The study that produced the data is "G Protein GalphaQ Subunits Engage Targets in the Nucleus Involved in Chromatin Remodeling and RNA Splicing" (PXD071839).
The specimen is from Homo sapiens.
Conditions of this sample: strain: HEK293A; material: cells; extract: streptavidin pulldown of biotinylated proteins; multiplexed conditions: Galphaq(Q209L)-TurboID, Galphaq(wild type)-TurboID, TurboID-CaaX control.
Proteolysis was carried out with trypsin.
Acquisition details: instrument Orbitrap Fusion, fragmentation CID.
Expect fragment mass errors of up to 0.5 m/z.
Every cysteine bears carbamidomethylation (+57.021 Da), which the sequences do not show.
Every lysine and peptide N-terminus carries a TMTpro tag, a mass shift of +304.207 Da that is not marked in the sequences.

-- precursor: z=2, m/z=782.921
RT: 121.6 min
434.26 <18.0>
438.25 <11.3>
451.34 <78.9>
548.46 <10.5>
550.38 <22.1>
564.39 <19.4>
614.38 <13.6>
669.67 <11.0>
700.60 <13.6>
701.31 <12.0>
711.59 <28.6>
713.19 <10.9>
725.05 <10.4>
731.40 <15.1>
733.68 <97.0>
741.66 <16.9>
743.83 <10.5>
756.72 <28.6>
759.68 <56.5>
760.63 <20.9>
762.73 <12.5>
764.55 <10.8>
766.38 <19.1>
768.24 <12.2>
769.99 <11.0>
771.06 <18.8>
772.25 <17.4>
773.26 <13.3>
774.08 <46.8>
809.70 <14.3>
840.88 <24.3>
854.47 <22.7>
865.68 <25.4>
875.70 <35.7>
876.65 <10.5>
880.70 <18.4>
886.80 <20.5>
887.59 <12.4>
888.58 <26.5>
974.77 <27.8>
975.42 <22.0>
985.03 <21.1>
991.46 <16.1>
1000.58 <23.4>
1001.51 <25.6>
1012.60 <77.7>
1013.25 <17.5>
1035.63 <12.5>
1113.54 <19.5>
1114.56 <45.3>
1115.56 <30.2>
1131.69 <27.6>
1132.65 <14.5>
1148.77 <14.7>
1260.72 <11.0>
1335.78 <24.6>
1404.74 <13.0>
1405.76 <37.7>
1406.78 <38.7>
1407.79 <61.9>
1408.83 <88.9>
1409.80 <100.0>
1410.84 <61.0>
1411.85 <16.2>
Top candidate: EMCEFLK
How sure: very high
Competing matches: none
Formula: C57[13C]14H115N11[15N]4O19S2 | Calculated mass: 1563.8286 Da | Explained intensity: 22% | Order not shown by the fragments: C3-E4
Annotated peaks:
y1	451.34
y2	564.39
y3	711.59
y5	1000.58
y6	1131.69
b1	434.26
b4	854.47
b5	1001.51
b6	1114.56
precursor-H2O++	774.08
b6 iso1	1115.56
y6 iso1	1132.65